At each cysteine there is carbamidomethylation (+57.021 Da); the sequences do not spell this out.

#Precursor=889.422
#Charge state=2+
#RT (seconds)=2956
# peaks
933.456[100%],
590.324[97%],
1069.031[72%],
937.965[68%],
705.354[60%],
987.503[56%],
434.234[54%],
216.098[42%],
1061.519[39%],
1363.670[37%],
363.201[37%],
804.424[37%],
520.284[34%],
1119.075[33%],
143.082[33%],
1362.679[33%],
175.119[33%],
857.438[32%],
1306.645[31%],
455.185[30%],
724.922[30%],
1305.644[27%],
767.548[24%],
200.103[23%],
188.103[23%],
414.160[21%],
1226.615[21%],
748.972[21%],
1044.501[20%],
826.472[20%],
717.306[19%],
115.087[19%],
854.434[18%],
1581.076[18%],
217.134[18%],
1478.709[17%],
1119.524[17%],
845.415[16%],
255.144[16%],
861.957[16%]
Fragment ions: {"a2": 115.09, "b2": 143.08, "y1": 175.12, "b3": 200.10, "y3": 363.20, "y4": 434.23, "b6-H2O": 455.19, "y6": 590.32, "y7": 705.35, "b8": 717.31, "y8": 804.42, "y9": 933.46, "y10-NH3": 1044.50, "y10": 1061.52, "y12": 1305.64, "y12 M+1": 1306.65, "y13": 1362.68, "y13 M+1": 1363.67}
Proposed sequence: AAGTDGPFQEVDGVASTR
Assignment confidence: 0.99
Elemental formula: C74H116N22O29 | Share of listed intensity explained: 54% | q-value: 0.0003 | Order not fixed by the main ion series: T4-D5, P7-F8, G13-V14, S16-T17

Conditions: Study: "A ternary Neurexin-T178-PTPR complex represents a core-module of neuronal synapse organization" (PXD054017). The study covers Mus musculus and Rattus norvegicus. Enzyme: trypsin.